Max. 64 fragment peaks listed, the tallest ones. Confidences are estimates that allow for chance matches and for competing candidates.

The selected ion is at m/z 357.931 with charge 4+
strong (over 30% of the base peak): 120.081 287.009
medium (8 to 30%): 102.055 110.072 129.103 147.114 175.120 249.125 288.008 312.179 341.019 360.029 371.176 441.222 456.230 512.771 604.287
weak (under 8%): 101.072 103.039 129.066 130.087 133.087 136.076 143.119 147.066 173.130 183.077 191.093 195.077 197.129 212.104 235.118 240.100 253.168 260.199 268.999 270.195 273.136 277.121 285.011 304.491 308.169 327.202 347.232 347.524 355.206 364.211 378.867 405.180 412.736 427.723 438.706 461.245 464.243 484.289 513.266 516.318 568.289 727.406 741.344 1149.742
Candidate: FEQLGIHYEHR
Confidence: 0.99
PTMs: none
Calculated mass: 1427.6946 Da
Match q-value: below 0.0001
Species: Saccharomyces cerevisiae
Observed mass: 1427.695 Da
Stretches of unproven order: F1-E2
Identified fragments: {"101.072": "Imm-Q", "102.055": "Imm-E", "110.072": "Imm-H", "120.081": "Imm-F", "136.076": "Imm-Y", "175.120": "y1", "249.125": "a2", "277.121": "b2", "304.491": "y7³⁺", "312.179": "y2", "371.176": "y5²⁺", "405.180": "b3", "427.723": "y6²⁺", "441.222": "y3", "456.230": "y7²⁺", "512.771": "y8²⁺", "568.289": "y9-NH3²⁺", "604.287": "y4", "741.344": "y5"}

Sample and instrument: Material from Saccharomyces cerevisiae was analysed. Proteins were cut into peptides with trypsin.